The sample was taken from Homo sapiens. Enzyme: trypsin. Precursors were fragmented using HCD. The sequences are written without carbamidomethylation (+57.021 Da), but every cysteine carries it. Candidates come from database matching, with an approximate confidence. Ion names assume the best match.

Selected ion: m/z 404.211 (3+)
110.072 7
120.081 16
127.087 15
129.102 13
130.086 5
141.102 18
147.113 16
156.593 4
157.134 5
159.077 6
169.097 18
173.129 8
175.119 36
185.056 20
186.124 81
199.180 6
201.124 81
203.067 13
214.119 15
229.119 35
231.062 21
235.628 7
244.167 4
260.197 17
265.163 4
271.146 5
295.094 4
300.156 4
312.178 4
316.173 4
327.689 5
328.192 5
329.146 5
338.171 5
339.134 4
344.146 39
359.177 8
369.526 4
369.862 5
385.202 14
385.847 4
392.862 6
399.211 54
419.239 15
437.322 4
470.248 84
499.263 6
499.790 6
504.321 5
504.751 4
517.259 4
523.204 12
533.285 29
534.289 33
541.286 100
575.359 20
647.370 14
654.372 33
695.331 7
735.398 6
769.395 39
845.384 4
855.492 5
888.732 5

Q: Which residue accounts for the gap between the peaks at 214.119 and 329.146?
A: Between the peaks lies a gap of 115.027, matching aspartate (D), for which the residue mass is 115.027.

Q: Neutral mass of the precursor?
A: In daltons, 1209.611, from (m/z − 1.00728) × 3.

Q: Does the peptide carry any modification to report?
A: No, nothing to report.

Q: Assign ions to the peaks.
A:
175.119  y1 +R
312.178  y2 +H
156.593  y2 2+
399.211  y3 +S
470.248  y4 +A
235.628  y4 2+
541.286  y5 +A
271.146  y5 2+
654.372  y6 +L
327.689  y6 2+
769.395  y7 +D
385.202  y7 2+
499.263  y9 2+ +DL
214.119  b2 +NV
329.146  b3 +D
186.124  a2
159.077  internal-AS
201.124  internal-DL-CO
229.119  internal-DL
300.156  internal-DLA
344.146  internal-DLD
110.072  H immonium

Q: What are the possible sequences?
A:
1. NVDLDLAASHR | 99%

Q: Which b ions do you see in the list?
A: b2 and b3.

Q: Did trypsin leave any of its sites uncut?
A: The peptide contains none.

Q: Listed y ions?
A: y1, y2, y3, y4, y5, y6, y7 and y9.

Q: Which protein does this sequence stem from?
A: Probable E3 ubiquitin-protein ligase HERC1 (HERC1, Q15751), residues 1533 to 1543.